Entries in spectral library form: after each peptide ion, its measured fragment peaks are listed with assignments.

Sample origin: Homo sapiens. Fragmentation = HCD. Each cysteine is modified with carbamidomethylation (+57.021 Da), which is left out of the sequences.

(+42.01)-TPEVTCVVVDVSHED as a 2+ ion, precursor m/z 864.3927
{1358.60, 6%};{1259.56, 18%} = y11;{1241.52, 2%};{1159.49, 6%};{1158.52, 11%} = y10;{1126.51, 4%};{1025.47, 2%};{998.47, 10%} = y9;{997.47, 2%};{899.41, 19%} = y8
{801.34, 4%};{800.35, 14%} = y7;{792.86, 4%} = y14^2;{785.38, 5%};{773.38, 2%};{766.37, 2%};{738.36, 4%};{701.27, 20%} = y6;{686.31, 6%};{683.25, 2%} = y6-18
{667.30, 4%};{658.33, 2%};{621.28, 6%} = y11-18^2;{595.31, 5%};{586.25, 13%} = y5;{570.27, 2%} = b5;{568.24, 6%} = y5-18;{539.28, 2%};{487.18, 23%} = y4;{478.23, 2%}
{469.23, 12%} = b4;{469.17, 3%} = y4-18;{460.22, 6%} = internal-VTCV;{427.22, 12%} = internal-PEVT;{426.20, 2%};{409.21, 11%};{400.15, 29%} = y3;{370.16, 21%} = b3;{361.15, 8%} = internal-VTC;{359.17, 2%} = internal-CVV
{354.14, 5%} = internal-SHE;{352.15, 2%} = b3-18;{326.17, 43%} = internal-PEV;{298.18, 9%};{270.14, 4%};{267.11, 7%} = internal-HE;{262.09, 7%} = internal-TC;{260.11, 4%} = internal-CV;{245.08, 5%} = y2-18;{241.12, 2%} = b2
{230.08, 5%};{227.10, 100%} = internal-PE;{225.10, 14%} = internal-SH;{223.11, 10%} = b2-18;{207.09, 2%} = internal-SH-18;{201.12, 6%} = internal-VT;{199.11, 33%} = internal-PE-28;{175.12, 2%};{136.08, 13%};{129.10, 2%}
{120.08, 5%};{116.07, 2%} = a1;{110.07, 21%} = Imm-H;{102.06, 4%} = Imm-E
Est. probability: 99%

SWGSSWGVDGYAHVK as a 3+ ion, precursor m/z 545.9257
{1131.56, 5%} = y10;{945.48, 59%} = y9;{927.47, 4%} = y9-18;{888.46, 17%} = y8;{799.37, 14%};{789.39, 75%} = y7;{771.38, 10%} = y7-18;{730.29, 6%} = b7-18;{712.28, 6%};{700.31, 8%}
{674.36, 49%} = y6;{643.29, 23%};{617.34, 9%} = y5;{615.29, 8%};{566.28, 6%} = y10^2;{557.77, 8%} = y10-17^2;{556.25, 5%};{544.21, 15%};{528.26, 15%};{516.22, 5%}
{500.26, 5%};{457.19, 5%};{454.28, 21%} = y4;{429.19, 9%} = internal-GYAH;{400.16, 10%} = b4-18;{390.18, 6%};{383.24, 21%} = y3;{382.15, 6%};{372.17, 11%} = internal-YAH;{354.16, 6%}
{337.69, 6%} = y6^2;{331.14, 7%} = b3;{313.13, 5%} = b3-18;{308.17, 6%} = internal-AHV;{296.10, 7%};{274.12, 53%} = b2;{268.11, 4%};{256.11, 10%} = b2-18;{246.18, 10%} = y2;{246.12, 100%} = a2
{244.11, 8%} = internal-WG;{237.14, 13%} = internal-HV;{229.10, 10%};{228.11, 9%};{214.08, 13%};{211.09, 5%};{209.14, 6%} = internal-HV-28;{209.10, 7%} = internal-AH;{187.09, 78%};{183.09, 10%}
{170.06, 10%};{169.08, 11%};{159.09, 64%} = Imm-W;{157.10, 5%} = internal-GV;{157.06, 5%};{147.11, 9%} = y1;{136.08, 12%} = Imm-Y;{132.08, 61%};{130.09, 5%} = y1-17;{130.07, 34%}
{129.10, 19%} = y1-18;{117.06, 5%};{115.05, 26%};{110.07, 8%} = Imm-H
Est. probability: 99%